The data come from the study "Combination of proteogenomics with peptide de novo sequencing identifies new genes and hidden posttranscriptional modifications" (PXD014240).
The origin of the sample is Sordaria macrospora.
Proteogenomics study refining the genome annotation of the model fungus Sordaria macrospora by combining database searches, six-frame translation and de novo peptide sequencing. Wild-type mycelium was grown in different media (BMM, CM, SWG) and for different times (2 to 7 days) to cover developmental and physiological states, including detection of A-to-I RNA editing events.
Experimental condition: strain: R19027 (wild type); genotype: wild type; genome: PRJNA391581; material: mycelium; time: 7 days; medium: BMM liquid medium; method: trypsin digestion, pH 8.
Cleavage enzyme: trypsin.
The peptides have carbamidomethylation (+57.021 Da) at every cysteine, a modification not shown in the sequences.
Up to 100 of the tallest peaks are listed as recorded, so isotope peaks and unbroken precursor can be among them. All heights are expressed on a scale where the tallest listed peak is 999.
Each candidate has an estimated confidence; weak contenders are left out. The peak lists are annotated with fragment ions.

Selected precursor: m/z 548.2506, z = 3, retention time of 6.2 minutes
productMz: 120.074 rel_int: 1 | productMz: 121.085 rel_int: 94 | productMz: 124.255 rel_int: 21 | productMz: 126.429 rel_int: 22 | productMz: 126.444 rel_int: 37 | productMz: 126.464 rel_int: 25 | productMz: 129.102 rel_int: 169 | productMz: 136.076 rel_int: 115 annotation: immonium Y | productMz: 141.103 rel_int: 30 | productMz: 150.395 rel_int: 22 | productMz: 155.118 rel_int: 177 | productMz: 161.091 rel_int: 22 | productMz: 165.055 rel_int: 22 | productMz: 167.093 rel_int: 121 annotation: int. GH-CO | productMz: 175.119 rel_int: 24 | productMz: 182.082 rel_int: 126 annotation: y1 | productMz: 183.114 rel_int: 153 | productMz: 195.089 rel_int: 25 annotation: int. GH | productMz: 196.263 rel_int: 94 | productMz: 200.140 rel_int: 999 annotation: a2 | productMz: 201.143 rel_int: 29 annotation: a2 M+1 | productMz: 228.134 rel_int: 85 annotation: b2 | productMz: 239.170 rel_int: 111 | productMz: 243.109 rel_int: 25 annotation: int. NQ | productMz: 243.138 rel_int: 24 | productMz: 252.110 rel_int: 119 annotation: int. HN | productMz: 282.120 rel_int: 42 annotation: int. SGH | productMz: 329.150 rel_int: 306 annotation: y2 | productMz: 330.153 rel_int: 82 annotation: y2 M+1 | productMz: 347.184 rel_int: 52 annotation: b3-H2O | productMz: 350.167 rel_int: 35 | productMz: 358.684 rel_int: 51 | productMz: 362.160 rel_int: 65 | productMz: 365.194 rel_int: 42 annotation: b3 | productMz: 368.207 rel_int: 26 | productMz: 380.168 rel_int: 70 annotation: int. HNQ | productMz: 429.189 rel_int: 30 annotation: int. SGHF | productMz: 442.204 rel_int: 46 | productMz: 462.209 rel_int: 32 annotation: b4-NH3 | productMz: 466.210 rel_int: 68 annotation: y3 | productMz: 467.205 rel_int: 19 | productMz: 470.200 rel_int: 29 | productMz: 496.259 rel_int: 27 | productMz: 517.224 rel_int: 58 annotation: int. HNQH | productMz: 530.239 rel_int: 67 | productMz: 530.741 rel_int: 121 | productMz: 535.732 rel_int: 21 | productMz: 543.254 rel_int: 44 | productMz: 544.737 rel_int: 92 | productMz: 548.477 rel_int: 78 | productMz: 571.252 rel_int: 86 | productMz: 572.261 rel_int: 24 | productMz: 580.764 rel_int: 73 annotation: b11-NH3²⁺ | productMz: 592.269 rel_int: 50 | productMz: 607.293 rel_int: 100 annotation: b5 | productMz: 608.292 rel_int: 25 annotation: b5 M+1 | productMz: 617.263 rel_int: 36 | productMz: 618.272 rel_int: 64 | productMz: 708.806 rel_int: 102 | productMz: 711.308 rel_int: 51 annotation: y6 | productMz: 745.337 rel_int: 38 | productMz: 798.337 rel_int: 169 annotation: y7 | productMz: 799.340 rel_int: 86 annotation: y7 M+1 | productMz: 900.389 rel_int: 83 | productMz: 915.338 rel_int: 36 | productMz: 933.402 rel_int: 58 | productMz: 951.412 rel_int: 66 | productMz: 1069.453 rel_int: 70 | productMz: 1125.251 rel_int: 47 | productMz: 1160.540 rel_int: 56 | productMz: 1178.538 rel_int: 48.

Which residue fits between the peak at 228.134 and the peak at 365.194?
The distance between the peaks is 137.060, which fits the residue mass of histidine (H), 137.059.

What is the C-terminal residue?
Y, that is, tyrosine.

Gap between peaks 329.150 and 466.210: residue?
Observed 137.060, residue mass 137.059, matched to histidine (H).

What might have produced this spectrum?
NIHNQHTSTSGHFY - confident